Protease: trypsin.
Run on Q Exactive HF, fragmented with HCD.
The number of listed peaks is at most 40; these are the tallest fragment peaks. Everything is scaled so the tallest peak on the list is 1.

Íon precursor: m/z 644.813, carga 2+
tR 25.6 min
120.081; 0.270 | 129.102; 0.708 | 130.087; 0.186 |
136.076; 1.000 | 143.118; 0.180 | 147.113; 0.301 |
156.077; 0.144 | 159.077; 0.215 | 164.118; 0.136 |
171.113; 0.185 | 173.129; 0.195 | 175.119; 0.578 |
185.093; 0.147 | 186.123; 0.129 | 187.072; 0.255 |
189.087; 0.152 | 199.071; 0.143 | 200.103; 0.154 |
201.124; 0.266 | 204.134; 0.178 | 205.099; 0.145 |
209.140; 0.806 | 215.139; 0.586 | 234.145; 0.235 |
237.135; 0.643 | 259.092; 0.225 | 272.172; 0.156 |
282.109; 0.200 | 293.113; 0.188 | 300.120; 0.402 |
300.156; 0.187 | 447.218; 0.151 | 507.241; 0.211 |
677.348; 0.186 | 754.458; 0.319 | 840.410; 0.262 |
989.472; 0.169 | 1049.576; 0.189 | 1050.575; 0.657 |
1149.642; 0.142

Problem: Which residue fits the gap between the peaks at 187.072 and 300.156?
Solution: The match is leucine or isoleucine (L/I): gap 113.084, residue mass 113.084.

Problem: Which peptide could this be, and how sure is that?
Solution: {"DAIYEHINEGK": "99%"}

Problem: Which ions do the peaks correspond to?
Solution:
  129.102 y1-H2O
  130.087 y1-NH3
  136.076 Y immonium
  147.113 y1
  159.077 a2
  186.123 y2-H2O
  187.072 b2
  204.134 y2
  300.156 b3
  447.218 y4
  989.472 y8

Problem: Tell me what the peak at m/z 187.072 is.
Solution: The ion at m/z 187.072 is b2, corresponding to the first 2 residues (DA), charge 1+.